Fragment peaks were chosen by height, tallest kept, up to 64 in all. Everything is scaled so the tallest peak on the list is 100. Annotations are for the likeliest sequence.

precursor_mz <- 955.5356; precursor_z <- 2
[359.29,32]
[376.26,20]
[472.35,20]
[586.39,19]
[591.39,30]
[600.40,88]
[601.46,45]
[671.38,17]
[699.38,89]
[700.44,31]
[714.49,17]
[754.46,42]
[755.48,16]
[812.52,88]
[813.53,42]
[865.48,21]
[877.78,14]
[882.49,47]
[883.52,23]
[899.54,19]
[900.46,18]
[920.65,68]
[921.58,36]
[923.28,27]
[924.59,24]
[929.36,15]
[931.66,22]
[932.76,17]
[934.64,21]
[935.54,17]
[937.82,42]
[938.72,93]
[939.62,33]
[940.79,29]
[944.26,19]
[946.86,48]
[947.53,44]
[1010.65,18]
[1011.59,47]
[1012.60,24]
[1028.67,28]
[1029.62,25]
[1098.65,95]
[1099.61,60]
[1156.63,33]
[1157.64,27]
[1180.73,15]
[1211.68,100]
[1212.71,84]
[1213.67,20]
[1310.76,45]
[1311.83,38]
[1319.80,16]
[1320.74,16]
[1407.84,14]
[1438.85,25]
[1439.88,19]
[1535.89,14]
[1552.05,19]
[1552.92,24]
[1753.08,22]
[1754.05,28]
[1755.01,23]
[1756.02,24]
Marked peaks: y1+ = 376.26, y3+ = 591.39, y4+ = 754.46, y5+ = 882.49, y6+ = 1011.59, y7+ = 1098.65, y8+ = 1211.68, y9+ = 1310.76, y10+ = 1438.85, b1+ = 359.29, b2+ = 472.35, b3+ = 600.40, b4+ = 699.38, b5+ = 812.52, b6+ = 899.54, b7+ = 1028.67, b8+ = 1156.63, b9+ = 1319.80, y5-NH3+ = 865.48, b7-H2O+ = 1010.65, a4+ = 671.38, precursor-H2O++ = 946.86, b3+ iso1 = 601.46, b4+ iso1 = 700.44, y4+ iso1 = 755.48, b5+ iso1 = 813.53, y5+ iso1 = 883.52, y6+ iso1 = 1012.60, y7+ iso1 = 1099.61, b8+ iso1 = 1157.64, y8+ iso1 = 1212.71, y9+ iso1 = 1311.83, b9+ iso1 = 1320.74, y10+ iso1 = 1439.88
Putative peptide: (+229.16)-ELQVLSEQYSQK(+229.16)
How sure: 99%
Modifications: a TMT 6/10/11-plex tag on the N-terminus and a TMT 6/10/11-plex tag on K12
Chemical formula: C79[13C]8H142N18[15N]2O27
Error: +0.2 ppm
Backbone bonds with an ion: 10 of 11
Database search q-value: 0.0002
Protein: TRIO and F-actin-binding protein (TRIOBP, Q9H2D6)
Protein positions: 2201-2212
Species: Homo sapiens
Residues whose order the peaks leave open: S10-Q11

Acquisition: Source organism: Homo sapiens. Recorded for this sample: material: GFP-trap pulldown from cultured cells; treatment: GFP-trap pull-down; method: TMT 10plex, high-pH fractionated, SPS-MS3, Proteome Discoverer result file. Digestion of the proteins employed trypsin. Acquired with CID fragmentation. Expect fragment mass errors of up to 0.5 m/z.